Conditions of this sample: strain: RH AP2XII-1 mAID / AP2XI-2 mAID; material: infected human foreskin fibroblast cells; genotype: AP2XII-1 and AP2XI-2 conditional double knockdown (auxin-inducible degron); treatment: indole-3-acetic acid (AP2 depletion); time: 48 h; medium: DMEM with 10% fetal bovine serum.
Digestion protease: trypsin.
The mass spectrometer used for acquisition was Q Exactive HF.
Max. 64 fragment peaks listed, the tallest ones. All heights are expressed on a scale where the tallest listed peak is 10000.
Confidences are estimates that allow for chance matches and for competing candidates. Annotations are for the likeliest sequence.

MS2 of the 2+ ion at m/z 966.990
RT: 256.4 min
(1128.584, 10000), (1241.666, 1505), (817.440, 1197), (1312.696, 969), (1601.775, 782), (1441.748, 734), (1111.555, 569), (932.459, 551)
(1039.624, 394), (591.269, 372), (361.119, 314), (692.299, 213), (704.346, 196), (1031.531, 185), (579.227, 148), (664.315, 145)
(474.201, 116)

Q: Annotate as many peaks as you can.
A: 591.269 (y5); 704.346 (y6); 817.440 (y7); 932.459 (y8); 1031.531 (y9); 1128.584 (y10); 1241.666 (y11); 1312.696 (y12); 1441.748 (y13); 1601.775 (y14); 692.299 (b6); 1111.555 (y10-NH3); 664.315 (a6); 361.119 (internal-C[Carbamidomethyl]EA); 474.201 (internal-IC[Carbamidomethyl]EA)

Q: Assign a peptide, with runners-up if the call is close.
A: AFIC[Carbamidomethyl]EALPVDLIGMNNR
P(correct): 0.99

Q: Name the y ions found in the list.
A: y5, y6, y7, y8, y9, y10, y11, y12, y13 and y14.

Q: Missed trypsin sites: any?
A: No site was missed.

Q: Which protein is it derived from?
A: Ribonucleoside-diphosphate reductase small subunit (BN1205_036750, B6KVW8, Toxoplasma gondii), residues 304 to 320.

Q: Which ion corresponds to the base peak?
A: The ion y10 gives the peak at m/z 1128.584; it corresponds to the last 10 residues (PVDLIGMNNR), charge 1+.